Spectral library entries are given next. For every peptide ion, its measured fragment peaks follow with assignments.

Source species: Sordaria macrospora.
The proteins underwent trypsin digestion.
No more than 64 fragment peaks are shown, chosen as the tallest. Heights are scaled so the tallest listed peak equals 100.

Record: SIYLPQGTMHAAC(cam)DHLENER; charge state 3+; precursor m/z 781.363
[
1847.79 (19) <y16-H2O>
1691.68 (3)
1640.68 (5) <y14>
1482.62 (6) <y12>
1351.58 (18) <y11>
1319.55 (2)
1300.64 (2)
1219.64 (5)
1214.52 (21) <y10>
1213.62 (4)
1143.48 (20) <y9>
1114.54 (31)
1113.54 (11)
1096.52 (4)
1072.44 (10) <y8>
1071.48 (10) <y18++>
1069.42 (14)
1043.50 (14)
1042.50 (13)
989.95 (8) <y17++>
941.45 (10)
933.40 (100) <y16++>
924.40 (4) <y16-H2O++>
915.89 (6)
912.43 (5)
889.87 (3)
884.88 (3) <y15++>
884.42 (4)
876.37 (8) <y15-NH3++>
875.88 (4) <y15-H2O++>
820.84 (17) <y14++>
811.85 (3) <y14-H2O++>
810.41 (13)
797.39 (27) <y6>
794.36 (4)
792.34 (3) <y13++>
749.38 (22)
739.38 (8)
723.32 (5)
676.29 (6) <y11++>
660.33 (7) <y5>
652.29 (7) <int PQGTMH>
622.60 (16)
547.25 (7) <y4>
498.21 (3)
485.25 (3)
477.27 (3) <b4>
430.19 (2)
418.20 (5) <y3>
412.19 (3)
384.19 (4) <int PQGT>
366.18 (3) <int DHL>
364.19 (50) <b3>
346.18 (3) <b3-H2O>
331.12 (5)
319.17 (12)
313.11 (3)
283.14 (2) <int PQG>
277.15 (4) <int IY>
249.16 (12) <int IY-CO>
226.12 (6) <int PQ>
201.12 (28) <b2>
175.12 (7) <y1>
173.13 (33) <a2>
]
Confidence: confident